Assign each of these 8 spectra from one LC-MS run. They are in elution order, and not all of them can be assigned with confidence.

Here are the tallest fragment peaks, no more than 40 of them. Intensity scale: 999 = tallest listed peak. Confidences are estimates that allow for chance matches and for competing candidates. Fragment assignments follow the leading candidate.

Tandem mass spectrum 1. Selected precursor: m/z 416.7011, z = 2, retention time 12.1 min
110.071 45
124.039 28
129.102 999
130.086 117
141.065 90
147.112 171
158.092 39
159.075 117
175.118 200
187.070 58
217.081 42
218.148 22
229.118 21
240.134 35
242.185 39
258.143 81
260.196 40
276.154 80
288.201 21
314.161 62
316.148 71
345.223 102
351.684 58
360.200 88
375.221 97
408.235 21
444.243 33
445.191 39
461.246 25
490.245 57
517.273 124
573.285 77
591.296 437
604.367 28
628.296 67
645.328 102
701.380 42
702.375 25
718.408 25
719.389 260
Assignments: y1-NH3 158.092, a2 159.075, y1 175.118, b2 187.070, y2 288.201, y6-H2O++ 314.161, y3 345.223, y5 517.273, y6-NH3 628.296, y6 645.328
ID: GEQGDGLR picked at isotope +1 (confidence 99%)
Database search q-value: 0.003

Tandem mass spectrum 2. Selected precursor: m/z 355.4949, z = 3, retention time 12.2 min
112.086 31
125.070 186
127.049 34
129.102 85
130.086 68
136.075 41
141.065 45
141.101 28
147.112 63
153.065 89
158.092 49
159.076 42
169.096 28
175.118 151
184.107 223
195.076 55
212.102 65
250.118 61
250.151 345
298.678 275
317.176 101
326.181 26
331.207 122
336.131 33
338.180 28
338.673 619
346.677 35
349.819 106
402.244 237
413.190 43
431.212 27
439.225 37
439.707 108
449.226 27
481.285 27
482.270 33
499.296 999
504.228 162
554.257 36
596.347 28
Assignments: no assignments
ID: no reliable match

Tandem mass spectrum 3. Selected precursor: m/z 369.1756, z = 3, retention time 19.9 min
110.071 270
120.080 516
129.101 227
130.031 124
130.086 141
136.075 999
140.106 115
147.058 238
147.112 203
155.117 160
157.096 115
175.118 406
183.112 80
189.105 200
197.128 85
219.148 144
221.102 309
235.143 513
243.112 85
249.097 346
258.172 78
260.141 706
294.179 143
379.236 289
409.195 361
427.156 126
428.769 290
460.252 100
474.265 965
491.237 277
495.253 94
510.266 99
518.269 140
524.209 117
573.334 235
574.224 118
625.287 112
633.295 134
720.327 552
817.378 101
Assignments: imm. H 110.071, imm. F 120.080, y1-H2O 129.101, y1-NH3 130.086, a1 147.058, y1 147.112, a2 260.141, y2 294.179, y7++ 409.195, int. SDSH 427.156, y4 518.269, int. PSDSH 524.209, y5 633.295, y6 720.327, y7 817.378
ID: C[+71.0371]LPSDSHFK picked at isotope +1 (confidence 90%)

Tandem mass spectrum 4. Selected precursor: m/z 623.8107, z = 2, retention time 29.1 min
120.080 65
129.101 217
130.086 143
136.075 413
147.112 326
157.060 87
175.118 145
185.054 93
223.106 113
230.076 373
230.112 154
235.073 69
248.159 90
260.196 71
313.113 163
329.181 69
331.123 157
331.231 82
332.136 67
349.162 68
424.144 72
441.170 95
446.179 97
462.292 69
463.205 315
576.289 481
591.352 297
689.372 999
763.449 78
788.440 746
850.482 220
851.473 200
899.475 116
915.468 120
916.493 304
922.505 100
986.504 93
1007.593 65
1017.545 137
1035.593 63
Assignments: y1 175.118, b2 230.076, int. TQ 230.112, b3-H2O 313.113, int. TQV 329.181, b3 331.123, y2-NH3 332.136, y2 349.162, b4-H2O 441.170, y3-NH3 446.179, y3 463.205, y4 576.289, y5 689.372, y6 788.440, y7-NH3 899.475, y7 916.493, y8 1017.545
ID: N[+0.9840]NTQVLINC[+71.0371]R (confidence 65%) or NN[+0.9840]TQVLINC[+71.0371]R (confidence 25%)
The site of the modification is ambiguous.

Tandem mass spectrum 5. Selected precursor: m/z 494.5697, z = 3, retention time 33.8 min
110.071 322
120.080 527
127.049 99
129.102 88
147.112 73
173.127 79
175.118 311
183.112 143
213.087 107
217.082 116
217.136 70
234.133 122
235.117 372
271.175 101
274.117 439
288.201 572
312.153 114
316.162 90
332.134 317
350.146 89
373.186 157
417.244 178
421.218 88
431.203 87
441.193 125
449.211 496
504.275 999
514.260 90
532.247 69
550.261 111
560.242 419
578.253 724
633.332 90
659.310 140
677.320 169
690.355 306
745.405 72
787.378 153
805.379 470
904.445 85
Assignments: no assignments
ID: unknown

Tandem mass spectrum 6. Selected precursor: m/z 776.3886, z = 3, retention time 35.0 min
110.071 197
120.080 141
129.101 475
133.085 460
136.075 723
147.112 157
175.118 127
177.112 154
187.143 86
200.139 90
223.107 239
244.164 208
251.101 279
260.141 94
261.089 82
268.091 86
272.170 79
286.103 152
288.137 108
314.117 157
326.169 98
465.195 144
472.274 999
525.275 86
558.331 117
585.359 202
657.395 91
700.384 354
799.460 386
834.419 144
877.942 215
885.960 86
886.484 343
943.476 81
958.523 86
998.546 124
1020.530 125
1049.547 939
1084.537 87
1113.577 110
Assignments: imm. H 110.071, imm. F 120.080, y1 175.118, a2 260.141, b2 288.137, y5 558.331, y6 657.395, y15++ 834.419, y16++ 877.942, y9 998.546, y10 1113.577
ID: IC[+71.0371]NAVSPDKDVDGFHVINVGR picked at isotope +1 (confidence 90%)

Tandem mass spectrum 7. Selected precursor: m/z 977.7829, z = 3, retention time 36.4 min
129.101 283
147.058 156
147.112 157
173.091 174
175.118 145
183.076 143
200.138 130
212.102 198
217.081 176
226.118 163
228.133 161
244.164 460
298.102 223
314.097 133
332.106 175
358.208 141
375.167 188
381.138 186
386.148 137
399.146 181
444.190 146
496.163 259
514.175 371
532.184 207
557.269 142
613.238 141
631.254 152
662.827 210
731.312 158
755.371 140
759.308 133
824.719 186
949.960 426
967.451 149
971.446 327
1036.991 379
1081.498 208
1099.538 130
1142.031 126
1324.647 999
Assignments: y1-H2O 129.101, y1 147.112, a2 173.091, b2-H2O 183.076, int. VQ-CO 200.138, int. PN 212.102, int. DT 217.081, int. PQ 226.118, int. VQ 228.133, y2 244.164, b3-H2O 298.102, int. DTD-H2O 314.097, int. DTD 332.106, y3 358.208, int. PNY 375.167, int. C[+71.0371]PN 386.148, b4-H2O 399.146, b5-H2O 514.175, b5 532.184, b6-H2O 613.238, b6 631.254, y11++ 662.827, a7 731.312, y6 755.371, b7 759.308, y16++ 949.960, y8 971.446, y17++ 1036.991, y9 1099.538, y19-NH3++ 1142.031, y11 1324.647
ID: EADTDVQVC[+71.0371]PNYSIPQKTDSYFNPK picked at isotope +1 (confidence 90%)

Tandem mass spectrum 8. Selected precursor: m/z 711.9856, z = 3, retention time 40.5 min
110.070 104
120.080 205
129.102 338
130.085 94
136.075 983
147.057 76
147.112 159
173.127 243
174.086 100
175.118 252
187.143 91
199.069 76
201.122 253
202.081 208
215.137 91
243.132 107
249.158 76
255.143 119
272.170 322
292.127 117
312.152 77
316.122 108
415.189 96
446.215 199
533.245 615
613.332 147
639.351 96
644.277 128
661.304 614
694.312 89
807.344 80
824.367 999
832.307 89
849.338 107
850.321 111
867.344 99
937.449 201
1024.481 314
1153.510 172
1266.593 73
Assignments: imm. Y 136.075, int. SL-CO 173.127, a2 174.086, y1 175.118, int. SL 201.122, b2 202.081, int. LE-CO 215.137, int. LE 243.132, y2-NH3 255.143, y2 272.170, int. YQ 292.127, b3 316.122, b4 415.189, y3 446.215, y4 533.245, y5-NH3 644.277, y5 661.304, y6-NH3 807.344, y6 824.367, b8-H2O 849.338, b8-NH3 850.321, b8 867.344, y7 937.449, y8 1024.481
ID: NSNVDSSYLESLYQSC[+71.0371]PR picked at isotope +1 (confidence 90%)

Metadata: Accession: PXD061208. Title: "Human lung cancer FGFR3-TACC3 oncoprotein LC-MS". Taxonomy: Homo sapiens. RIPA lysis, anti-FLAG M2 bead immunoprecipitation, FASP trypsin digestion; nanoLC (C18, 60 min gradient) on Orbitrap Exploris 480 with FAIMS (-40/-60 V), DDA HCD, label-free. Recorded for this sample: strain: A549; material: cell lysate immunoprecipitate; extract: anti-FLAG immunoprecipitation. Enzymatic digestion was performed using trypsin. Setup: Orbitrap Exploris 480, HCD.